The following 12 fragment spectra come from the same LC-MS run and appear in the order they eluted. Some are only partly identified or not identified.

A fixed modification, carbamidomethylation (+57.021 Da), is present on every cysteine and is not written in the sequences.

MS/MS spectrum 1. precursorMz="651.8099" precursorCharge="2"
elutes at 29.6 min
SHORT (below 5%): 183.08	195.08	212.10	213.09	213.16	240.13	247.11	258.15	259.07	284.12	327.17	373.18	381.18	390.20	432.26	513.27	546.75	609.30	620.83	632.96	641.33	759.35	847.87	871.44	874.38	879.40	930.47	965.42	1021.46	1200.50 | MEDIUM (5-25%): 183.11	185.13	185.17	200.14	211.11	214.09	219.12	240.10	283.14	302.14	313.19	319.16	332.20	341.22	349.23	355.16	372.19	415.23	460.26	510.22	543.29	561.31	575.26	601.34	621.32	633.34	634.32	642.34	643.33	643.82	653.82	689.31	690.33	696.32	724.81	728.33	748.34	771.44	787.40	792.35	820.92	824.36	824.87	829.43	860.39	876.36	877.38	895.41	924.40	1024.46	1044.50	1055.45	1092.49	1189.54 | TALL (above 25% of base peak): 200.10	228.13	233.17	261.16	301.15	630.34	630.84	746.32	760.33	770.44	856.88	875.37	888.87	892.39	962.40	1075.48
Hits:
1. INISEGNCPE[+14.0157]R (probable, 85%)
2. other (unlikely, 15%)
Intensity explained: 29% | Order not fixed by the main ion series: P9-R11
Fragment assignments: a(2) (200.14); b(2)-NH3 (211.11); b(2) (228.13); y(2)-NH3 (301.15); b(3) (341.22); y(3) (415.23); y(4) (575.26); y(5) (689.31); y(6) (746.32); y(7) (875.37); y(8) (962.40); y(9) (1075.48); y(10) (1189.54)

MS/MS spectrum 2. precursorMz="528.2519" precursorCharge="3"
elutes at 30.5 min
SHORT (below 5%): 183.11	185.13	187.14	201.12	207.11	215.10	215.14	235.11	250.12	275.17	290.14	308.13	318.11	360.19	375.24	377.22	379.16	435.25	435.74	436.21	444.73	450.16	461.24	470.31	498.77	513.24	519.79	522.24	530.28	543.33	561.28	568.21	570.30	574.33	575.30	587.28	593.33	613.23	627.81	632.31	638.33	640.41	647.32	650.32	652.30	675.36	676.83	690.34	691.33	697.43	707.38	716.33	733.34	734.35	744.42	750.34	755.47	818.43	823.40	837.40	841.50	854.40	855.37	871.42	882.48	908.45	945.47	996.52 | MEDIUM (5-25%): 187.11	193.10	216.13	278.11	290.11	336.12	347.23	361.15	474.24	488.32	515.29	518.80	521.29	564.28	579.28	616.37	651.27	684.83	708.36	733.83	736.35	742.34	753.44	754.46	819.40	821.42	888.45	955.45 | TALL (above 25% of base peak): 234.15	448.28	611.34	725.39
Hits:
1. VDNDE[+14.0157]NEHQLSLR (possible, 40%)
2. other (possible, 60%)
Fragment assignments: a(2) (187.11); b(2) (215.10); y(3) (375.24); y(6)^2 (377.22); y(4)-H2O (470.31); y(4) (488.32); y(8)^2 (498.77); y(9)^2 (570.30); y(5) (616.37); y(10)^2 (627.81); y(11)^2 (684.83); y(12)-H2O^2 (733.34); y(12)-NH3^2 (733.83); y(12)^2 (742.34); y(6) (753.44); y(7) (882.48); y(8) (996.52)

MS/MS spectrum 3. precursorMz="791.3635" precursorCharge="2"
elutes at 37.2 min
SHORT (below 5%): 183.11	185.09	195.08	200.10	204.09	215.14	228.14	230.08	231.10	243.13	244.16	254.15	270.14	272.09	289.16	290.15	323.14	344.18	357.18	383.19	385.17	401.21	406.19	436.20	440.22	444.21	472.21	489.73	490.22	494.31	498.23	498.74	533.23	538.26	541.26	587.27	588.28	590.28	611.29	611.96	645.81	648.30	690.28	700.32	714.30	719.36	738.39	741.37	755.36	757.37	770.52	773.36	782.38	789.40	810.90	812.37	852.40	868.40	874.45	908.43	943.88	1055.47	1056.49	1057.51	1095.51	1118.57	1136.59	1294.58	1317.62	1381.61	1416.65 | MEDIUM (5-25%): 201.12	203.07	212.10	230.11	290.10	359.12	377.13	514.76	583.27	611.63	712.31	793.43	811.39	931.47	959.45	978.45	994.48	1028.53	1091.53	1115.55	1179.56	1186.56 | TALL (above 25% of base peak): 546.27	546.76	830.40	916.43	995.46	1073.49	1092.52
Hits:
1. ISSDSPPSVQ[+0.9840]FM[+15.9949]NR (confident, 99%)
Intensity explained: 49% | Order not fixed by the main ion series: I1-S2, P7-S8, N13-R14
Fragment assignments: b(2)-H2O (183.11); b(2) (201.12); b(3)-H2O (270.14); internal SSD-H2O (272.09); y(2) (289.16); internal SSD (290.10); internal SSDS (377.13); y(3) (436.20); b(5)-H2O (472.21); b(5) (490.22); y(8)^2 (498.23); y(9)-CH4SO^2 (514.76); y(9)^2 (546.76); y(4) (583.27); b(6) (587.27); y(10)^2 (590.28); y(5) (712.31); y(6) (811.39); y(8)-CH4SO (931.47); y(8)-NH3 (978.45); y(8) (995.46); y(9)-CH4SO (1028.53); y(9) (1092.52); y(10)-CH4SO (1115.55); y(10) (1179.56); y(11) (1294.58); y(12) (1381.61)

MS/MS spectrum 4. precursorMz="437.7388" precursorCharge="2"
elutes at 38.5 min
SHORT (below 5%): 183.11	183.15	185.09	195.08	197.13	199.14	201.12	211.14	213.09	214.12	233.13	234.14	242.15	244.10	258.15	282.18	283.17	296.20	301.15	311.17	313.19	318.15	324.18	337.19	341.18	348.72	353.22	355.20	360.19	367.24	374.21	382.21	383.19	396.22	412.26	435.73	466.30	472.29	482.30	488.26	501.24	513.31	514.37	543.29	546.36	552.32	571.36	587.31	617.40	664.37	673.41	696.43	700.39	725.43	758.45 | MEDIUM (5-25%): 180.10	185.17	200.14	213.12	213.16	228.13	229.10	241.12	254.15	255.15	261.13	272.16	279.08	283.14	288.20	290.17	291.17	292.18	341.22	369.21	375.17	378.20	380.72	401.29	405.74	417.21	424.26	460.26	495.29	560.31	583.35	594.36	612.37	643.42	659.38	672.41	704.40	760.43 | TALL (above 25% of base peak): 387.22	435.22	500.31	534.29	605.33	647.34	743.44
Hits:
1. GGIM[+15.9949]LPE[+14.0157]K (probable, 90%)
Intensity explained: 38% | Order not fixed by the main ion series: E7-K8
Fragment assignments: a(3) (200.14); b(3) (228.13); y(2)-H2O (272.16); y(2) (290.17); y(5)-CH4SO^2 (292.18); b(4)-CH4SO (311.17); internal GIM[+15.9949] (318.15); y(5)^2 (324.18); y(6)-CH4SO^2 (348.72); y(3)-H2O (369.21); internal IM[+15.9949]L (374.21); b(4) (375.17); y(6)^2 (380.72); y(3) (387.22); prec-CH4SO^2 (405.74); b(5)-CH4SO (424.26); a(5) (460.26); y(4)-H2O (482.30); b(5) (488.26); y(4) (500.31); y(5)-CH4SO (583.35); y(5) (647.34); b(7)-CH4SO (664.37); y(6)-CH4SO (696.43); y(6) (760.43)

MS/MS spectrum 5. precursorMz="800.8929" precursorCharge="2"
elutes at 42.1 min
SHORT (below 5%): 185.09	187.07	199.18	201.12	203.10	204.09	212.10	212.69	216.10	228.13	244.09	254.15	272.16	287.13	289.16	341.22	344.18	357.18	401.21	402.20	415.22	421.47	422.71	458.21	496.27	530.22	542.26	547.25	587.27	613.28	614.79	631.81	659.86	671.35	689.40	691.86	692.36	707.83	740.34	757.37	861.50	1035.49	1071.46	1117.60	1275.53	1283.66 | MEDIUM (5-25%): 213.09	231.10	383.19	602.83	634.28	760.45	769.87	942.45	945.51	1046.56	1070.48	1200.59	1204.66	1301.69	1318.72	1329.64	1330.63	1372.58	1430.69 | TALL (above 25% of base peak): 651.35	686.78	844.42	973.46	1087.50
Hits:
1. AVTELNEPLSNE[+14.0157]DR (possible, 55%)
2. AVTELNEPLSNED[+14.0157]R (unlikely, 30%)
3. other (unlikely, 15%)
Fragment assignments for the leading candidate: internal VT (201.12); internal TE-CO (203.10); internal TE-H2O (213.09); internal NE-CO (216.10); internal LN (228.13); internal TE (231.10); internal NE (244.09); b(3)-H2O (254.15); b(3) (272.16); internal TEL (344.18); internal ELN (357.18); b(4)-H2O (383.19); b(4) (401.21); y(7)^2 (422.71); b(5)-H2O (496.27); y(4)-NH3 (530.22); y(4) (547.25); y(5) (634.28); b(7)-NH3 (740.34); b(7) (757.37); y(7) (844.42); y(8) (973.46); y(9)-NH3 (1070.48); y(9) (1087.50); y(10) (1200.59); y(11) (1329.64); y(11)+i (1330.63); y(12) (1430.69)

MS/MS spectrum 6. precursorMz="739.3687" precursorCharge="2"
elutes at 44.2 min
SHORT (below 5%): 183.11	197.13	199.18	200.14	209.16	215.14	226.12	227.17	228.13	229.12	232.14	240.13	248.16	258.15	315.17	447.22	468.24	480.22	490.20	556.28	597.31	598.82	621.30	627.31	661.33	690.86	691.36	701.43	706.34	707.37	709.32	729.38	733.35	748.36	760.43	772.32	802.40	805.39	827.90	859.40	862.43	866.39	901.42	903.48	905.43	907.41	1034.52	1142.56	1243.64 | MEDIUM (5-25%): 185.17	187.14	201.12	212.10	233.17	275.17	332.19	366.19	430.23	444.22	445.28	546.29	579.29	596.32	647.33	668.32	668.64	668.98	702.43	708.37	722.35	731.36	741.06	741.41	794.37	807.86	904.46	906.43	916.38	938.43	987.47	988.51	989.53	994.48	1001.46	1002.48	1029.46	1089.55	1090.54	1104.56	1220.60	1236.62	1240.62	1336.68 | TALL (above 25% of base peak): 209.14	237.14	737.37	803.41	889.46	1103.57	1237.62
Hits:
1. VAGM[+15.9949]DVELTVEE[+14.0157]R (unlikely, 20%)
2. VAGM[+15.9949]DVELTVE[+14.0157]ER (unlikely, 20%)
3. other (possible, 60%)
Fragment assignments for the leading candidate: a(3) (200.14); b(3) (228.13); y(3) (447.22); b(5) (490.20); y(4) (546.29); y(5) (647.33); y(6) (760.43); y(7) (889.46); y(9) (1103.57); b(11)-H2O (1142.56)

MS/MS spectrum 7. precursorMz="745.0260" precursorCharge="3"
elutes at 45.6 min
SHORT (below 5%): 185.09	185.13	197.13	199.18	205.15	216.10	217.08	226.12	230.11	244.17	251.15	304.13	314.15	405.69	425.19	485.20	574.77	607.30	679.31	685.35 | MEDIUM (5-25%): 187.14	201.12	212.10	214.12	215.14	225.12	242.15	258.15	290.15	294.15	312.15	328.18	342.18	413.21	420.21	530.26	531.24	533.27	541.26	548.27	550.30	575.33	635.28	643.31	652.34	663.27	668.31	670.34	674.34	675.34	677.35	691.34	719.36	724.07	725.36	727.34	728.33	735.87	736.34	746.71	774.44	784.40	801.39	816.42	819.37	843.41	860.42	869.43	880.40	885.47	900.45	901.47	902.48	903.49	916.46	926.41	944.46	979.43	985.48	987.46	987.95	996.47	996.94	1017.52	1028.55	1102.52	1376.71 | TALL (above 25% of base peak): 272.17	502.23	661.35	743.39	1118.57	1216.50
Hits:
1. LQSGTHCLW[+31.9898]TDQLLQGSEK (probable, 85%)
2. other (unlikely, 15%)
Intensity explained: 28% | Order not fixed by the main ion series: L1-Q2, S3-C7, L8-W9, G16-K19
Fragment assignments: b(2)-NH3 (225.12); b(2) (242.15); y(2)-H2O (258.15); b(3)-NH3 (312.15); y(4) (420.21); y(5)-H2O (530.26); y(5)-NH3 (531.24); y(5) (548.27); y(6) (661.35); y(12)^2 (725.36); y(7) (774.44); b(14)^2 (843.41); b(8)-NH3 (880.40); y(8)-NH3 (885.47); y(8) (902.48); y(17)-H2O^2 (987.46); y(17)-NH3^2 (987.95); y(17)^2 (996.47); y(9) (1017.52); y(10) (1118.57)

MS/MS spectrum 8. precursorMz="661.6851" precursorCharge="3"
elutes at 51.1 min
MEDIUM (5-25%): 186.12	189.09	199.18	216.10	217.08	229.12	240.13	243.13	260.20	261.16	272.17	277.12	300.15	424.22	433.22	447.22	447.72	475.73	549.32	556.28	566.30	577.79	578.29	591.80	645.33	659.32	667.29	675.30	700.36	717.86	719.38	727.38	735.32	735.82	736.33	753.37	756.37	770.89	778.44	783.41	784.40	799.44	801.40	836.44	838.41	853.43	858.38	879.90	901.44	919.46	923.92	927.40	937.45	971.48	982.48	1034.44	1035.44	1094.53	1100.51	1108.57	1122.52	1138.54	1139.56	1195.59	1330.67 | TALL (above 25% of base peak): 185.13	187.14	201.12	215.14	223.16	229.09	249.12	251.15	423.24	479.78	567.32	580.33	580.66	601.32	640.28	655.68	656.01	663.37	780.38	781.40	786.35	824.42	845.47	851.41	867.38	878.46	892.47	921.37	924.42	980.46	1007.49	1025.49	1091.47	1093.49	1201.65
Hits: unknown

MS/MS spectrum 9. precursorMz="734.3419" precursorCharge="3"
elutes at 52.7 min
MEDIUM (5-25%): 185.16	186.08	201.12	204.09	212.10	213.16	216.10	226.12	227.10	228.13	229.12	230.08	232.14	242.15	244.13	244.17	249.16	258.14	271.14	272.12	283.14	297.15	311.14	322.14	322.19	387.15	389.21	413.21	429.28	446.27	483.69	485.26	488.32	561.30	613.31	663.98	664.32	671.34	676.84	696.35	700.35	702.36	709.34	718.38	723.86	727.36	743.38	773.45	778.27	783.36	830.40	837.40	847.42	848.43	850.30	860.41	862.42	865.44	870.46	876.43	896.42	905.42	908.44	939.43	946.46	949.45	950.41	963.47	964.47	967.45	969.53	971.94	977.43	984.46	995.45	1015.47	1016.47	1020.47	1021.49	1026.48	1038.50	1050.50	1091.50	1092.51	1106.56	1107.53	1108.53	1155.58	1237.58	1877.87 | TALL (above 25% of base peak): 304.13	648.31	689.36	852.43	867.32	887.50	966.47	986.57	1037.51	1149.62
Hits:
1. AAQAAVASYNM[+15.9949]GSN[+0.9840]SIYYFR (probable, 85%)
2. other (unlikely, 15%)
Intensity explained: 12% | Order not fixed by the main ion series: A1-Q3, V6-M11, S15-I16, F19-R20
Fragment assignments: b(3) (271.14); y(2) (322.19); b(5) (413.21); y(3) (485.26); y(4) (648.31); y(6) (848.43); y(7) (963.47); y(7)+i (964.47); y(8) (1050.50); y(9) (1107.53); y(9)+i (1108.53)

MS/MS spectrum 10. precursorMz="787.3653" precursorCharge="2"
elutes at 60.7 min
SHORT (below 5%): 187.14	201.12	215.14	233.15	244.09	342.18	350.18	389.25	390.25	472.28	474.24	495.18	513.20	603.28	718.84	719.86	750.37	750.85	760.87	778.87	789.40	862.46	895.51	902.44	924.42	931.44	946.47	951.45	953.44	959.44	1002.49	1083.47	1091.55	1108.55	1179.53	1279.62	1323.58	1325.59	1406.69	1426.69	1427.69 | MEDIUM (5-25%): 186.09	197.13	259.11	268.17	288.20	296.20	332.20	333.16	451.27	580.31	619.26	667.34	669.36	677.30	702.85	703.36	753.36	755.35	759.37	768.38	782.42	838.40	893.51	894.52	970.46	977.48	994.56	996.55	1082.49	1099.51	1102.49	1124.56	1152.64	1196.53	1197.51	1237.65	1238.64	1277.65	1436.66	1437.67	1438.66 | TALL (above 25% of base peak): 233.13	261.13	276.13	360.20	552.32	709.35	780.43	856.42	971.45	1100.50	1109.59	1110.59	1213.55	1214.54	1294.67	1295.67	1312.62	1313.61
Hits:
1. M[+15.9949]LVNEN[+0.9840]FEEYLR (confident, 99%)
Intensity explained: 42% | Order not fixed by the main ion series: L11-R12
Fragment assignments: b(2)-CH4SO (197.13); a(2) (233.13); b(2) (261.13); y(2) (288.20); b(3)-CH4SO (296.20); a(3) (332.20); b(3)-H2O (342.18); b(3) (360.20); y(3) (451.27); b(4) (474.24); y(4) (580.31); b(5) (603.28); y(5) (709.35); y(6) (856.42); y(7)-H2O (953.44); y(7) (971.45); y(8)-H2O (1082.49); y(8)-NH3 (1083.47); y(8) (1100.50); y(9)-H2O (1196.53); y(9)-NH3 (1197.51); y(9) (1214.54); y(10) (1313.61); y(11) (1426.69); y(11)+i (1427.69)

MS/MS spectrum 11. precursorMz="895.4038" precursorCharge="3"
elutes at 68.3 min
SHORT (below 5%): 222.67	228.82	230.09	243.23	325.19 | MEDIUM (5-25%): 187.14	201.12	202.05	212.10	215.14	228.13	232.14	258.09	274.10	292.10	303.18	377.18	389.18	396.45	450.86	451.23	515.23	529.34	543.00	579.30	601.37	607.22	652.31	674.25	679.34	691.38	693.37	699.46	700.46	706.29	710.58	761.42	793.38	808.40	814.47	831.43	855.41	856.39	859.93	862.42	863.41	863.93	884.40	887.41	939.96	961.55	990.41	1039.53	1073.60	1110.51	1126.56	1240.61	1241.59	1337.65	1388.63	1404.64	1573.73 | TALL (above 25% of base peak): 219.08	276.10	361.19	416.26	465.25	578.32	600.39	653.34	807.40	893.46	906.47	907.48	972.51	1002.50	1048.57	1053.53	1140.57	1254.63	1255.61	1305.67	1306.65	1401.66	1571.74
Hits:
1. NLCCVDEVDSGEPCSFDVAIIAGR via the M+1 peak (confident, 99%)
Intensity explained: 25% | Order not fixed by the main ion series: N1-L2, C3-V8, D9-E12, P13-C14, G23-R24
Fragment assignments: b(2) (228.13); y(2) (232.14); y(3) (303.18); y(4) (416.26); y(5) (529.34); y(6) (600.39); internal PCSFD (607.22); y(12)^2 (653.34); y(7) (699.46); internal PCSFDV (706.29); y(8) (814.47); y(9) (961.55); b(8) (990.41); y(10) (1048.57); y(12) (1305.67)

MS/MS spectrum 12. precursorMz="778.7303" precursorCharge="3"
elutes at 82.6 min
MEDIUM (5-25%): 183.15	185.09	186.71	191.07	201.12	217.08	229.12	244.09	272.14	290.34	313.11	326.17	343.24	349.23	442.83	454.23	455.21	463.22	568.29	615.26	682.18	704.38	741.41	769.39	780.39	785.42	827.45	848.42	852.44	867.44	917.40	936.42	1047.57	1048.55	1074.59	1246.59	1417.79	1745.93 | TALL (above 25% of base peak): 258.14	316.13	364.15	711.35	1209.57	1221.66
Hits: unidentified

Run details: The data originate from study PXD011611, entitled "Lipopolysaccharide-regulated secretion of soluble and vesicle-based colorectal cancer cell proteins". Source organism: Homo sapiens. Six colorectal cancer cell lines were exposed to lipopolysaccharide or left untreated to mimic perioperative bacterial product exposure. Their secretomes were split into soluble and extracellular vesicle fractions and profiled by label-free proteomics. Conditions of this sample: health: colorectal cancer. For digestion, trypsin was used. Instrument = Q Exactive; fragmentation = HCD.